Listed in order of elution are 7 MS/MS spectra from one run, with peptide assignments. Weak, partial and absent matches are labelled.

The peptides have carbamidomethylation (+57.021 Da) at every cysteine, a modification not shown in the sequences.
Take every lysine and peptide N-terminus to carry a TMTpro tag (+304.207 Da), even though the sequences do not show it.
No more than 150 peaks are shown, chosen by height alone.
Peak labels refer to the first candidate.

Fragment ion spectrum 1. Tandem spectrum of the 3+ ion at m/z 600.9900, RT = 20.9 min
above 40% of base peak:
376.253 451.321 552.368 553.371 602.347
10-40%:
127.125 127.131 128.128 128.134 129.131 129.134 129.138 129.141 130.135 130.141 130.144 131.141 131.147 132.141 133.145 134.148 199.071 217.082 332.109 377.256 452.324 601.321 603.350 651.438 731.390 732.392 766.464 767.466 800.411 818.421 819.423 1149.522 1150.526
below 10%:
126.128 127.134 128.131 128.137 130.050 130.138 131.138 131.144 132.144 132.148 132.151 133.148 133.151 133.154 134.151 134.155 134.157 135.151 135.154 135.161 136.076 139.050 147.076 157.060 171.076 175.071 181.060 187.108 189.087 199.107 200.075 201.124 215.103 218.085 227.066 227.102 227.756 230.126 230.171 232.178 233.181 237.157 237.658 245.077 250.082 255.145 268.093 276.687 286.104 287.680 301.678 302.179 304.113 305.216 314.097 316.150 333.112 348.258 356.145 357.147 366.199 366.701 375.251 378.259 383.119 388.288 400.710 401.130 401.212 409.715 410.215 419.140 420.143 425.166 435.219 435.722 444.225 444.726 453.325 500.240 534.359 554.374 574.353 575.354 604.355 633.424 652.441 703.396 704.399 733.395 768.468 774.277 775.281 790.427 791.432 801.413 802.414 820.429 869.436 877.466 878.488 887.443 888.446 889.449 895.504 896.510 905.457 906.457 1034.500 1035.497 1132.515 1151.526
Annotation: 552.368 (y2), 376.253 (b1), 451.321 (y1), 553.371 (y2 13C), 731.390 (b4), 732.392 (b4 13C), 377.256 (b1 13C), 1150.526 (b8 13C), 217.082 (int(ES)), 452.324 (y1 13C), 199.071 (int(ES-H2O)), 128.134 (tag reporter), 818.421 (b5), 819.423 (b5 13C), 127.131 (tag reporter), 129.138 (tag reporter), 130.144 (tag reporter), 766.464 (y4), 134.148 (tag reporter), 332.109 (int(SED)), 130.135 (tag reporter), 129.141 (tag reporter), 130.141 (tag reporter), 800.411 (b5-H2O), 128.128 (tag reporter), 131.147 (tag reporter), 133.145 (tag reporter), 127.125 (tag reporter), 651.438 (y3), 767.466 (y4 13C), 129.131 (tag reporter), 131.141 (tag reporter), 1149.522 (b8), 129.134 (tag reporter), 132.141 (tag reporter), 128.131 (tag reporter), 801.413 (b5-H2O 13C), 187.108 (int(DV-CO)), 126.128 (tag reporter), 135.151 (tag reporter), 305.216 (tag ion), 131.138 (tag reporter), 128.137 (tag reporter), 134.155 (tag reporter), 132.148 (tag reporter), 130.138 (tag reporter), 132.151 (tag reporter), 133.151 (tag reporter), 888.446 (b6-H2O 13C), 887.443 (b6-H2O), 131.144 (tag reporter), 348.258 (a1), 133.154 (tag reporter), 652.441 (y3 13C), 133.148 (tag reporter), 134.151 (tag reporter), 127.134 (tag reporter), 135.154 (tag reporter), 132.144 (tag reporter), 245.077 (int(ED)), 134.157 (tag reporter), 356.145 (int(PEE)), 554.374 (y2 13C2), 135.161 (tag reporter), 419.140 (int(SSED)), 703.396 (a4), 157.060 (int(SS-H2O)), 286.104 (int(ESS-H2O)), 733.395 (b4 13C2), 227.102 (int(PE)), 227.066 (int(ED-H2O)), 189.087 (int(ES-CO)), 175.071 (int(SS)), 704.399 (a4 13C), 314.097 (int(SED-H2O)), 1151.526 (b8 13C2), 574.353 (a3), 147.076 (int(SS-CO)), 906.457 (b6 13C), 905.457 (b6), 333.112 (int(SED) 13C), 201.124 (int(VT)), 357.147 (int(PEE) 13C), 200.075 (int(ES-H2O) 13C), 1035.497 (b7 13C), 420.143 (int(SSED) 13C), 768.468 (y4 13C2), 276.687 (y2^2), 820.429 (b5 13C2), 534.359 (y2-H2O), 791.432 (a5 13C), 316.150 (int(DVT)), 802.414 (b5-H2O 13C2), 896.510 (y5 13C), 790.427 (a5), 304.113 (int(ESS)), 453.325 (y1 13C2), 378.259 (b1 13C2), 575.354 (a3 13C), 633.424 (y3-H2O), 878.488 (y5-NH3), 895.504 (y5), 1034.500 (b7), 889.449 (b6-H2O 13C2), 199.107 (int(PE-CO)), 215.103 (int(DV)), 218.085 (int(ES) 13C)
Proposed sequence: APEESSEDVTK as its M+1 isotope - 99%

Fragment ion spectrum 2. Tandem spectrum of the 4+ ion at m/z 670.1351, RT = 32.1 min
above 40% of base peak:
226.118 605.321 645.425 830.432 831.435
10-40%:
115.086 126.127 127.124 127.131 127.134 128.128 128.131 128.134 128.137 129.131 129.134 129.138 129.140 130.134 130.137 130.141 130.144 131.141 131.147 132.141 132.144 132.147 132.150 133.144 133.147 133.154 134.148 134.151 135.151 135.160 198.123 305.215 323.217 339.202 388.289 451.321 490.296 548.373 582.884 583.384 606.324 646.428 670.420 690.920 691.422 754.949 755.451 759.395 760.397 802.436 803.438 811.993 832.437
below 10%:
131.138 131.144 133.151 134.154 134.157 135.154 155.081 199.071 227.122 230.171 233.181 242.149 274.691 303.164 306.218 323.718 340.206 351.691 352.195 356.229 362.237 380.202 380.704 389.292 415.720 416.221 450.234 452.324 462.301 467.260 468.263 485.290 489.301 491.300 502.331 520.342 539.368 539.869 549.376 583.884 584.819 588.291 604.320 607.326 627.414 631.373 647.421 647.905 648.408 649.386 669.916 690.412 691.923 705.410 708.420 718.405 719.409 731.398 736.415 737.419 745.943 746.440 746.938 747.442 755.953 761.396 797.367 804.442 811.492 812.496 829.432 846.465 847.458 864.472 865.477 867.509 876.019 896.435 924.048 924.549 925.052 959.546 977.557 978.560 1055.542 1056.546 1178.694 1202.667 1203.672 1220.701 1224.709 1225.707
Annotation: 605.321 (b3), 645.425 (y3), 830.432 (b6), 226.118 (int(PQ)), 831.435 (b6 13C), 646.428 (y3 13C), 759.395 (b5), 606.324 (b3 13C), 548.373 (y2), 802.436 (a6), 451.321 (y1), 691.422 (y7^2 13C), 130.144 (tag reporter), 129.140 (tag reporter), 131.141 (tag reporter), 130.137 (tag reporter), 690.920 (y7^2), 760.397 (b5 13C), 339.202 (int(PQL)), 128.137 (tag reporter), 131.147 (tag reporter), 305.215 (tag ion), 130.134 (tag reporter), 129.131 (tag reporter), 129.134 (tag reporter), 198.123 (int(PQ-CO)), 128.131 (tag reporter), 127.124 (tag reporter), 128.134 (tag reporter), 128.128 (tag reporter), 803.438 (a6 13C), 127.131 (tag reporter), 134.151 (tag reporter), 132.144 (tag reporter), 130.141 (tag reporter), 134.148 (tag reporter), 755.451 (y8^2 13C), 133.147 (tag reporter), 490.296 (b2), 129.138 (tag reporter), 127.134 (tag reporter), 811.993 (y9^2 13C), 132.141 (tag reporter), 133.144 (tag reporter), 135.160 (tag reporter), 832.437 (b6 13C2), 135.151 (tag reporter), 754.949 (y8^2), 582.884 (y5^2), 323.217 (y3^2), 132.147 (tag reporter), 126.127 (tag reporter), 583.384 (y5^2 13C), 132.150 (tag reporter), 133.154 (tag reporter), 811.492 (y9^2), 227.122 (int(PQ) 13C), 549.376 (y2 13C), 135.154 (tag reporter), 131.138 (tag reporter), 736.415 (int(SESK)), 467.260 (int(PQLQ)), 134.157 (tag reporter), 131.144 (tag reporter), 502.331 (int(SK-H2O)), 155.081 (int(PG)), 746.938 (y8-NH3^2 13C), 133.151 (tag reporter), 746.440 (y8-NH3^2), 134.154 (tag reporter), 452.324 (y1 13C), 924.549 (y11^2 13C), 539.368 (y4^2), 812.496 (y9^2 13C2), 691.923 (y7^2 13C2), 607.326 (b3 13C2), 323.718 (y3^2 13C), 755.953 (y8^2 13C2), 520.342 (int(SK)), 340.206 (int(PQL) 13C), 737.419 (int(SESK) 13C), 1055.542 (b8), 274.691 (y2^2), 242.149 (int(QL)), 362.237 (b1), 1056.546 (b8 13C), 539.869 (y4^2 13C), 491.300 (b2 13C), 468.263 (int(PQLQ) 13C), 804.442 (a6 13C2), 745.943 (y8-H2O^2), 631.373 (int(ESK-H2O)), 649.386 (int(ESK)), 761.396 (b5 13C2), 462.301 (a2), 583.884 (y5^2 13C2), 925.052 (y11^2 13C2), 627.414 (y3-H2O), 924.048 (y11^2), 306.218 (tag ion 13C), 731.398 (a5), 747.442 (y8-NH3^2 13C2), 588.291 (b3-NH3)
Proposed sequence: GQDPGAPQLQSESKPPK as its M+1 isotope - 99%

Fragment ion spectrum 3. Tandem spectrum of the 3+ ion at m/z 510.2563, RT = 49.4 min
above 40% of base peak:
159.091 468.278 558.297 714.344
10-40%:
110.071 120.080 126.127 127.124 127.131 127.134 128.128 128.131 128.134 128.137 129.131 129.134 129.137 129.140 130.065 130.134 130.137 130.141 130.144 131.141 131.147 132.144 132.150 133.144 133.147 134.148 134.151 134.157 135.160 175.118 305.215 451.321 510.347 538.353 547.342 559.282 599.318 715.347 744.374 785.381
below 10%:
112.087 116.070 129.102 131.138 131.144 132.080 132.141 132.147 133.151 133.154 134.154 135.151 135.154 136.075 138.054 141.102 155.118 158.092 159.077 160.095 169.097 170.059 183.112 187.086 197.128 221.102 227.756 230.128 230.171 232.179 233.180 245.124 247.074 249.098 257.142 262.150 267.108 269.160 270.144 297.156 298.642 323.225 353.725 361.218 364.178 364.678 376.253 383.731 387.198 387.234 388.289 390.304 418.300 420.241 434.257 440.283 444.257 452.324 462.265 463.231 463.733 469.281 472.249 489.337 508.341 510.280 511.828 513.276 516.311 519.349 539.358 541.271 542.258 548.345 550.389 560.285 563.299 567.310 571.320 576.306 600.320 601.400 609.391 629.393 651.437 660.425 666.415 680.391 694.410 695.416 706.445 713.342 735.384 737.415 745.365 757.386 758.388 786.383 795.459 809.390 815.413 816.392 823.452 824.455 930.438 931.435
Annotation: -
Proposed sequence: not identified

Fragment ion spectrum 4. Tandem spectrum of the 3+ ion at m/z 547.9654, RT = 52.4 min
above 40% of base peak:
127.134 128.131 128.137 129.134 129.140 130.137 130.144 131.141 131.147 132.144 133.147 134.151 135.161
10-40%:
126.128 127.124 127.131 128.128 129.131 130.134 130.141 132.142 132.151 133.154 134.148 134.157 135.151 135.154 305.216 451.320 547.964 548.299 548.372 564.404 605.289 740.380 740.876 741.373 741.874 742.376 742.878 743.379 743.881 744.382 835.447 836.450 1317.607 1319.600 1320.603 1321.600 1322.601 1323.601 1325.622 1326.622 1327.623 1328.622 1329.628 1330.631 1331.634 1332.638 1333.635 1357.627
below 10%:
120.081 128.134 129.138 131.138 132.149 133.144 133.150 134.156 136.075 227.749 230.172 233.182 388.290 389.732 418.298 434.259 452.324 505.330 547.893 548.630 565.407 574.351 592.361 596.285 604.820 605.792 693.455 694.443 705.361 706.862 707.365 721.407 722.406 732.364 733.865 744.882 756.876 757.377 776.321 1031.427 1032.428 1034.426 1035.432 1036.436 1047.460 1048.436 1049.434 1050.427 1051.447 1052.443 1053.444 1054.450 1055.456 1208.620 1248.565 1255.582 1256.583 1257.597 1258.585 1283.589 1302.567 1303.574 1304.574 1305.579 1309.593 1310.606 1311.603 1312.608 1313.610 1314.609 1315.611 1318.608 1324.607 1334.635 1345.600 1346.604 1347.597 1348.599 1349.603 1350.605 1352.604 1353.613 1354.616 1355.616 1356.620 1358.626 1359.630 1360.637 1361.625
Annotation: -
Proposed sequence: unknown

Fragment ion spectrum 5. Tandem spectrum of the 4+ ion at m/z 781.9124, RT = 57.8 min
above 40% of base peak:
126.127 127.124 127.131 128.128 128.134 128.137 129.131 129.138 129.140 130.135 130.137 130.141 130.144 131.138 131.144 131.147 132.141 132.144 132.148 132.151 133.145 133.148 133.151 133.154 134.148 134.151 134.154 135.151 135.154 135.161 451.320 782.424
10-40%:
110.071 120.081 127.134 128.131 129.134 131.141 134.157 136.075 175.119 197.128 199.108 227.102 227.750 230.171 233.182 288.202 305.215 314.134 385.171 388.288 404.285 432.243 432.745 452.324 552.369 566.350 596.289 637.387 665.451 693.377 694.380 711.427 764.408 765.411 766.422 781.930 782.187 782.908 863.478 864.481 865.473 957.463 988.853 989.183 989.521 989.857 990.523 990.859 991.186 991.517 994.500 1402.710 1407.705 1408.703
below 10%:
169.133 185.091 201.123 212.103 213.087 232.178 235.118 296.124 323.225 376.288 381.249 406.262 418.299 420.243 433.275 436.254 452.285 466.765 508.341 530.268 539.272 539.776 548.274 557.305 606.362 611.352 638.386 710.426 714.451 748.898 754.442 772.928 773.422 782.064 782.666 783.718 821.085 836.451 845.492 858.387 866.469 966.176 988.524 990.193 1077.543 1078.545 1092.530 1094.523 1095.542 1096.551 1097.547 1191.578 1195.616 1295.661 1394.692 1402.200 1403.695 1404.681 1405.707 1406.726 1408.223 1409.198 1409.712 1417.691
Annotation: 134.148 (tag reporter), 132.148 (tag reporter), 133.145 (tag reporter), 132.141 (tag reporter), 130.141 (tag reporter), 131.144 (tag reporter), 133.151 (tag reporter), 451.320 (y1), 134.154 (tag reporter), 127.131 (tag reporter), 128.134 (tag reporter), 126.127 (tag reporter), 130.135 (tag reporter), 128.128 (tag reporter), 131.138 (tag reporter), 135.151 (tag reporter), 133.148 (tag reporter), 129.138 (tag reporter), 132.144 (tag reporter), 129.131 (tag reporter), 135.154 (tag reporter), 134.151 (tag reporter), 131.147 (tag reporter), 133.154 (tag reporter), 127.124 (tag reporter), 129.140 (tag reporter), 135.161 (tag reporter), 130.144 (tag reporter), 132.151 (tag reporter), 128.137 (tag reporter), 130.137 (tag reporter), 131.141 (tag reporter), 127.134 (tag reporter), 134.157 (tag reporter), 128.131 (tag reporter), 129.134 (tag reporter), 764.408 (b5), 863.478 (y5), 864.481 (y5 13C), 765.411 (b5 13C), 305.215 (tag ion), 637.387 (y3), 314.134 (int(PSE)), 865.473 (b6), 432.243 (y5^2), 452.324 (y1 13C), 432.745 (y5^2 13C), 693.377 (b4), 994.500 (b7), 566.350 (y2), 385.171 (int(PSEA)), 694.380 (b4 13C), 1077.543 (b8-H2O), 452.285 (int(PVLAA)), 1096.551 (b8 13C), 1095.542 (b8), 638.386 (y3 13C), 1078.545 (b8-H2O 13C), 1295.661 (b10), 381.249 (int(APVL)), 296.124 (int(PSE-H2O)), 406.262 (b1), 866.469 (b6 13C), 1097.547 (b8 13C2)
Proposed sequence: TETGATETVTPSEAPVLAAEPEADK as its M+2 isotope - 90%

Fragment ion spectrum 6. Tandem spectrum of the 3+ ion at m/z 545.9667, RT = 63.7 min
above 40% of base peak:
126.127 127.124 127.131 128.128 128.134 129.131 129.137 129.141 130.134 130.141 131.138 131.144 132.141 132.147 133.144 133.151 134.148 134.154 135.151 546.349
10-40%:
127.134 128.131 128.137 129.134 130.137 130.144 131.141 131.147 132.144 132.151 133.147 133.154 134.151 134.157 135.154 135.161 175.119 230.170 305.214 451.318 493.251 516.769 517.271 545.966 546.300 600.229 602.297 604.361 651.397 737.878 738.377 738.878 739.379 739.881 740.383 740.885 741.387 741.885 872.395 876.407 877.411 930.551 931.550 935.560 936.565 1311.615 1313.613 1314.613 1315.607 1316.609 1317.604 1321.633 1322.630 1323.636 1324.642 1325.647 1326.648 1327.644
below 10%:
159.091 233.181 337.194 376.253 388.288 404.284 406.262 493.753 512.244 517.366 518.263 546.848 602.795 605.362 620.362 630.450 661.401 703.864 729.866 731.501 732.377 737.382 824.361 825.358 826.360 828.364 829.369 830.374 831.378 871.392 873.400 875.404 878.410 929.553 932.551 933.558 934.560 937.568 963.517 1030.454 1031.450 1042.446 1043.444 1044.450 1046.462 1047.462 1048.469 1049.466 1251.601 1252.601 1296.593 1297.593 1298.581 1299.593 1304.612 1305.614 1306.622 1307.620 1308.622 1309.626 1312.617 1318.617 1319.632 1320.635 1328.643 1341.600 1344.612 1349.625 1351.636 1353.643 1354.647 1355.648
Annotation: 130.141 (tag reporter), 128.134 (tag reporter), 130.134 (tag reporter), 127.131 (tag reporter), 129.137 (tag reporter), 129.131 (tag reporter), 128.128 (tag reporter), 127.124 (tag reporter), 126.127 (tag reporter), 132.147 (tag reporter), 134.148 (tag reporter), 133.144 (tag reporter), 131.144 (tag reporter), 133.151 (tag reporter), 132.141 (tag reporter), 135.151 (tag reporter), 134.154 (tag reporter), 129.141 (tag reporter), 131.138 (tag reporter), 545.966 (p^3), 131.147 (tag reporter), 131.141 (tag reporter), 130.137 (tag reporter), 130.144 (tag reporter), 128.137 (tag reporter), 604.361 (b3), 128.131 (tag reporter), 127.134 (tag reporter), 132.144 (tag reporter), 516.769 (y6^2), 129.134 (tag reporter), 133.154 (tag reporter), 546.300 (p^3 13C), 134.151 (tag reporter), 132.151 (tag reporter), 135.161 (tag reporter), 133.147 (tag reporter), 135.154 (tag reporter), 305.214 (tag ion), 517.271 (y6^2 13C), 134.157 (tag reporter), 451.318 (y1), 651.397 (y3), 376.253 (b1), 605.362 (b3 13C)
Proposed sequence: ALDMLDAEK with a sodium ion in place of a proton (+21.982 Da); the site is not settled - 40%

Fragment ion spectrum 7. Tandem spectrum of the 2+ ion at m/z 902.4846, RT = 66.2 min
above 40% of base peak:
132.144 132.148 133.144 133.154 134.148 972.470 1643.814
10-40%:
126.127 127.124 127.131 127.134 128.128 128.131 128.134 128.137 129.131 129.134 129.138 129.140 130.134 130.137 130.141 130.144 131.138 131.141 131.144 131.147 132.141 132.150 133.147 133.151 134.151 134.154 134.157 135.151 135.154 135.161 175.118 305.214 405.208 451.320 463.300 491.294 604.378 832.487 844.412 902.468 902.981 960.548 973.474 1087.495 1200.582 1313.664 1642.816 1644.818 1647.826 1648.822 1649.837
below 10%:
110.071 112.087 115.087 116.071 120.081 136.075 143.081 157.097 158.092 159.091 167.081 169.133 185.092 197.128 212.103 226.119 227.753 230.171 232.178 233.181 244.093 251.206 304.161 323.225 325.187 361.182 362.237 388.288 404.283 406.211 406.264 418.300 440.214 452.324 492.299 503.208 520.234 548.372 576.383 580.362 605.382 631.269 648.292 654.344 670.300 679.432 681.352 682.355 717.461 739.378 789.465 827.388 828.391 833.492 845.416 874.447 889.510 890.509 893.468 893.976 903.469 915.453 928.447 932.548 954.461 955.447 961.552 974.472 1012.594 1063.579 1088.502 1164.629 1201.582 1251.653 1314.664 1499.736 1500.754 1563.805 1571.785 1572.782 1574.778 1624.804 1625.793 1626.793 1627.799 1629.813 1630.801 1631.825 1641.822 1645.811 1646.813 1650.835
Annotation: 972.470 (y9), 132.148 (tag reporter), 134.148 (tag reporter), 132.144 (tag reporter), 133.144 (tag reporter), 133.154 (tag reporter), 134.151 (tag reporter), 973.474 (y9 13C), 129.140 (tag reporter), 132.141 (tag reporter), 405.208 (y3), 175.118 (y1), 133.147 (tag reporter), 128.134 (tag reporter), 131.138 (tag reporter), 491.294 (b1), 135.161 (tag reporter), 126.127 (tag reporter), 131.144 (tag reporter), 132.150 (tag reporter), 127.134 (tag reporter), 130.134 (tag reporter), 128.131 (tag reporter), 135.154 (tag reporter), 127.131 (tag reporter), 134.154 (tag reporter), 131.141 (tag reporter), 128.128 (tag reporter), 127.124 (tag reporter), 130.141 (tag reporter), 131.147 (tag reporter), 130.144 (tag reporter), 128.137 (tag reporter), 129.131 (tag reporter), 135.151 (tag reporter), 130.137 (tag reporter), 133.151 (tag reporter), 129.134 (tag reporter), 129.138 (tag reporter), 463.300 (a1), 134.157 (tag reporter), 604.378 (b2), 844.412 (y7), 960.548 (b6), 1313.664 (y12), 305.214 (tag ion), 832.487 (b4), 1200.582 (y11), 1087.495 (y10), 717.461 (b3), 1314.664 (y12 13C), 440.214 (int(PVQD)), 889.510 (b5), 827.388 (y7-NH3), 1201.582 (y11 13C), 325.187 (int(PVQ)), 961.552 (b6 13C), 932.548 (a6), 406.211 (y3 13C), 169.133 (int(PV-CO)), 845.416 (y7 13C), 520.234 (y4), 1088.502 (y10 13C), 893.468 (p-H2O^2), 492.299 (b1 13C), 833.492 (b4 13C), 576.383 (a2), 112.087 (R-NH3 immonium), 605.382 (b2 13C), 244.093 (int(QD)), 197.128 (int(PV)), 955.447 (y9-NH3), 915.453 (y8), 159.091 (W immonium), 648.292 (y5), 226.119 (int(GAP)), 631.269 (y5-NH3), 304.161 (y2), 974.472 (y9 13C2), 890.509 (b5 13C), 670.300 (int(PVQDTE)), 503.208 (y4-NH3), 828.391 (y7-NH3 13C), 893.976 (p-H2O^2 13C), 158.092 (y1-NH3), 954.461 (y9-H2O)
Proposed sequence: WLLDGAPVQDTER - 99%

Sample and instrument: The sample material stems from Homo sapiens. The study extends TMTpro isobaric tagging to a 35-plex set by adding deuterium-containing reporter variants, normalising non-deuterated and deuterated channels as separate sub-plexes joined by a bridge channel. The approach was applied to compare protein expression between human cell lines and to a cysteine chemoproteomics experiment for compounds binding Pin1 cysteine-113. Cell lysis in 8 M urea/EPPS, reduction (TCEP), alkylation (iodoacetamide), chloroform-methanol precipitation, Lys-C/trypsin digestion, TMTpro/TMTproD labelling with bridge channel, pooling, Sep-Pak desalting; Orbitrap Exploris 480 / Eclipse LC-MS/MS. Recorded for this sample: material: cells. Enzyme used for proteolysis: trypsin. The spectra were recorded with HCD fragmentation.